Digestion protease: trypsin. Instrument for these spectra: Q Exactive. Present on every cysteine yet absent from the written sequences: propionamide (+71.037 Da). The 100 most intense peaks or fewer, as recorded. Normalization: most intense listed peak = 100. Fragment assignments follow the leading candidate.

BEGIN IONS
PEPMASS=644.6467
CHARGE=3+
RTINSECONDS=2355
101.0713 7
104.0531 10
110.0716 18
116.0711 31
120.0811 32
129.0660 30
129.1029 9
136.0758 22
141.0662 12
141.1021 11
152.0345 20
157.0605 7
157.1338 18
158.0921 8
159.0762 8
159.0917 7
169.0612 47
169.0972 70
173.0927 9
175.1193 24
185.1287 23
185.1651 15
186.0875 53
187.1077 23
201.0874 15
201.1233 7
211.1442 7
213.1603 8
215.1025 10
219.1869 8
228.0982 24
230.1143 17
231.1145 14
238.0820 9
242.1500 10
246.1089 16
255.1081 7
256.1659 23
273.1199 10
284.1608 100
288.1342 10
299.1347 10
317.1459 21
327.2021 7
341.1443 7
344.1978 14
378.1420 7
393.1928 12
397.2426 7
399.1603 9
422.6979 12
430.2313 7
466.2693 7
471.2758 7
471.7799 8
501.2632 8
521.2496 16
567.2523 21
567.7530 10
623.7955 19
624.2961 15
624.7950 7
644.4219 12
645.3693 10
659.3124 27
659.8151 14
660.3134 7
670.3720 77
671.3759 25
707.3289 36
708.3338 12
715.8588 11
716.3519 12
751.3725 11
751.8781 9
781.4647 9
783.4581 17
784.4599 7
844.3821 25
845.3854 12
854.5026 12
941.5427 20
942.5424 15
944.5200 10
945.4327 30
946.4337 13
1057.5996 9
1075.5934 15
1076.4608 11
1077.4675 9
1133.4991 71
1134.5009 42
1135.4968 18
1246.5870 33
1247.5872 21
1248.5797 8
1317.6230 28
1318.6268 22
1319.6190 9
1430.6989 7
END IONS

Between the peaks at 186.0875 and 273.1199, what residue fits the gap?
Gap: 87.0324 | Match: serine (S) | Residue mass: 87.0320

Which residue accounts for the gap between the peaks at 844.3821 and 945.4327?
Difference 101.0506, in line with threonine (T) (residue mass 101.0477).

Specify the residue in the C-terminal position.
Residue: arginine (R).

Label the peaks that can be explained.
y1 (175.1193), y3 (393.1928), y4 (521.2496), y5 (707.3289), y6 (844.3821), y6 2+ (422.6979), y7 (945.4327), y9 (1133.4991), y9 2+ (567.2523), y10 (1246.5870), y10 2+ (623.7955), y11 (1317.6230), y11 2+ (659.3124), y12 (1430.6989), y12 2+ (715.8588), y13 2+ (751.3725), b2 (186.0875), b3 (273.1199), b2-NH3 (169.0612), b3-H2O (255.1081), a2 (158.0921), int. SSA-H2O (228.0982), int. SAA (230.1143), int. ALG (242.1500), int. SSA (246.1089), int. AAL (256.1659), int. SSAA (317.1459), int. AALA (327.2021), imm Q (101.0713), imm M (104.0531), imm H (110.0716), imm W (159.0917), y9 2+ 13C (567.7530), y10 2+ 13C (624.2961), y10 2+ 13C2 (624.7950), y11 2+ 13C (659.8151), y11 2+ 13C2 (660.3134), y5 13C (708.3338), y13 2+ 13C (751.8781), y6 13C (845.3854), y7 13C (946.4337), y9 13C (1134.5009), y9 13C2 (1135.4968), y10 13C (1247.5872), y10 13C2 (1248.5797), y11 13C (1318.6268), y11 13C2 (1319.6190)

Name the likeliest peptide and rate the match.
GQSSAALALGMTHWQSMR
Confidence: 99%

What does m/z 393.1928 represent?
The annotation at m/z 393.1928 is y3, which stands for the last 3 residues (SMR), charge 1+.

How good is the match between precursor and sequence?
Referenced to the computed m/z of 644.6453, the error is +2.1 ppm.

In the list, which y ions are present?
y1, y3, y4, y5, y6, y7, y9, y10, y11, y12 and y13.

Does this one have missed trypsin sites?
No missed cleavages.